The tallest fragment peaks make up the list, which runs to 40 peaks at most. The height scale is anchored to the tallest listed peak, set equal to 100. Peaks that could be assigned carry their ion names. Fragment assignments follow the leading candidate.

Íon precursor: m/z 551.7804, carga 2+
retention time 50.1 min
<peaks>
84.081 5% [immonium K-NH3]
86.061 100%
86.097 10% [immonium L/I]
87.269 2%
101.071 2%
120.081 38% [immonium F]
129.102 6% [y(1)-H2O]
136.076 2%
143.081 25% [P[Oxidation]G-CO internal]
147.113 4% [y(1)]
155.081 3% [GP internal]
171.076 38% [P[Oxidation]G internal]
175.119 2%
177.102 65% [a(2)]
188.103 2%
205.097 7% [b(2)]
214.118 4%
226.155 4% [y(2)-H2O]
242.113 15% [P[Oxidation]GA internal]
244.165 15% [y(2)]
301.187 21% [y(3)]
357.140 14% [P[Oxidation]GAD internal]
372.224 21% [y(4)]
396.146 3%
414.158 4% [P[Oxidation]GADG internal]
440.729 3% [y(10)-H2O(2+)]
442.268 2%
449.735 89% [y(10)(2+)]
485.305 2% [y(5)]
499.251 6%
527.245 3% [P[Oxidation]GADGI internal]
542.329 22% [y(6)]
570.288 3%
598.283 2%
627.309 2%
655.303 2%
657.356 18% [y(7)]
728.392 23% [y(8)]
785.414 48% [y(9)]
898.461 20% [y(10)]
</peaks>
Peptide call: GFP[Oxidation]GADGIAGPK
Probability: 90%
Formula: C49H75N13O16
Calculated monoisotopic mass: 1101.5455 Da
Backbone bonds with an ion: 10 of 11
Measured neutral mass: 1101.546 Da
Order not shown by the fragments: G1-F2

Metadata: Protease: trypsin. How were the ions fragmented? By HCD.